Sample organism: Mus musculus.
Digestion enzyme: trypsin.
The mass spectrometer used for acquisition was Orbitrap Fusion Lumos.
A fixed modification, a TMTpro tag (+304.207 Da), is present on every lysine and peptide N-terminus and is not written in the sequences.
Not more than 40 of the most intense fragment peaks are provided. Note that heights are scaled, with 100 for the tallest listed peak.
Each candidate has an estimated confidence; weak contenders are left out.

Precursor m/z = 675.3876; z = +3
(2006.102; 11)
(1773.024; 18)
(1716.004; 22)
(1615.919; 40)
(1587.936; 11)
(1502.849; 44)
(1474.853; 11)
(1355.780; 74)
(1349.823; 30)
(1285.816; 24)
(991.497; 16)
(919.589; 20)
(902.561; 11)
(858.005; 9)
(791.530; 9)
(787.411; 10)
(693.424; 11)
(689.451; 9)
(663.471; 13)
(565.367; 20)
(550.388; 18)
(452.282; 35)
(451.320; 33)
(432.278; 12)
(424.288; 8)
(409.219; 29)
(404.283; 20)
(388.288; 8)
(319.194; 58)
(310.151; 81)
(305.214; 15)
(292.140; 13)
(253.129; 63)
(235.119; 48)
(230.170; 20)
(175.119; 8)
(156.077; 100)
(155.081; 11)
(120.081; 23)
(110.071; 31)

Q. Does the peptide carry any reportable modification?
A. None.

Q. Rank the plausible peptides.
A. FLQDKDFLVGPH (0.99)

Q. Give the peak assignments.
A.
y1 156.077
y3 310.151
b6 1355.780
y2 253.129
y2-H2O 235.119
b7 1502.849
b8 1615.919
b1 452.282
immonium H 110.071
y4 409.219
immonium F 120.081
b2 565.367
cleaved tag 305.214
y3-H2O 292.140
a8 1587.936
a7 1474.853
b3 693.424
int. GP 155.081
b9++ 858.005
a1 424.288

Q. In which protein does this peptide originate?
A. Glutathione S-transferase theta-1 (Gstt1, Q64471), residues 151 to 162.

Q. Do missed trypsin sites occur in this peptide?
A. Yes; the enzyme missed 1, after K5.

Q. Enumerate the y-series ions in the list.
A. y1, y2, y3 and y4.